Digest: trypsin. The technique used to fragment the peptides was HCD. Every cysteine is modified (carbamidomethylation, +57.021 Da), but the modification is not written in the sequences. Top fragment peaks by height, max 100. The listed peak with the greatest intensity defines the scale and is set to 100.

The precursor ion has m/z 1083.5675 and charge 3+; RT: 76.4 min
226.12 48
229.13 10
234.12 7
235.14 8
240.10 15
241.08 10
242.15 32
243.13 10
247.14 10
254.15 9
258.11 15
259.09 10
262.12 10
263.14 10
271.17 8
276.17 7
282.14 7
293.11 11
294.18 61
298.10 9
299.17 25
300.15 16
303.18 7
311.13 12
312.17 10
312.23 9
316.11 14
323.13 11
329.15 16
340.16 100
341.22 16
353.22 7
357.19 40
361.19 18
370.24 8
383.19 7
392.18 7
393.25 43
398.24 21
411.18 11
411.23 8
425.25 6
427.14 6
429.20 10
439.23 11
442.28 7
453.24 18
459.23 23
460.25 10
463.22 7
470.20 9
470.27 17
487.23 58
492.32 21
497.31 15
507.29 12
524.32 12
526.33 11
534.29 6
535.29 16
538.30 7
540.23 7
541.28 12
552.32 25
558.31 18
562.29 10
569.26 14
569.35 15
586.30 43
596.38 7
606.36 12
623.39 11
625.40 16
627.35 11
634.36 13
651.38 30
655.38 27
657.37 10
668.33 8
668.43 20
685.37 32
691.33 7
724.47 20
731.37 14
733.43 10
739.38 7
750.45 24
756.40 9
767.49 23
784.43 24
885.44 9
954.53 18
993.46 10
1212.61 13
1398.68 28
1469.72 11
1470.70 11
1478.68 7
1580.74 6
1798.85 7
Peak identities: y2 at 294.18 | y3 at 393.25 | y4 at 492.32 | y5 at 655.38 | y6 at 784.43 | y8 at 954.53 | y10 at 1212.61 | y12 at 1398.68 | y13 at 1469.72 | b2 at 229.13 | b3 at 357.19 | b4 at 470.27 | b5 at 569.35 | b7 at 767.49 | b11(2+) at 627.35 | y12-NH3(2+) at 691.33 | y14-NH3 at 1580.74 | b3-NH3 at 340.16 | b4-NH3 at 453.24 | b5-NH3 at 552.32 | b5-H2O(2+) at 276.17 | b6-NH3 at 651.38 | b7-NH3 at 750.45 | a4 at 442.28 | internal-AGE-H2O at 240.10 | internal-AGE at 258.11 | internal-VAE-H2O at 282.14 | internal-GEE-H2O at 298.10 | internal-GQL at 299.17 | internal-VAE at 300.15 | internal-AEQ-H2O at 311.13 | internal-LVV at 312.23 | internal-GEE at 316.11 | internal-AEQ at 329.15 | internal-QLV at 341.22 | internal-NFV at 361.19 | internal-EYV at 392.18 | internal-GQLV at 398.24 | internal-EEGL at 429.20 | internal-VPQN at 439.23 | internal-GLEY at 463.22 | internal-PQNF at 487.23 | internal-PQNFV at 586.30 | internal-PQNFVV at 685.37
Peptide call: K(carb)GQLVVVPQNFVVAEQAGEEEGLEYVVFK
P(correct): 90%
Lower-ranked matches: none
Theoretical neutral mass: 3247.6765 Da
Mass error: +1.3 ppm
Explained intensity: 59%
Observed mass: 3247.681 Da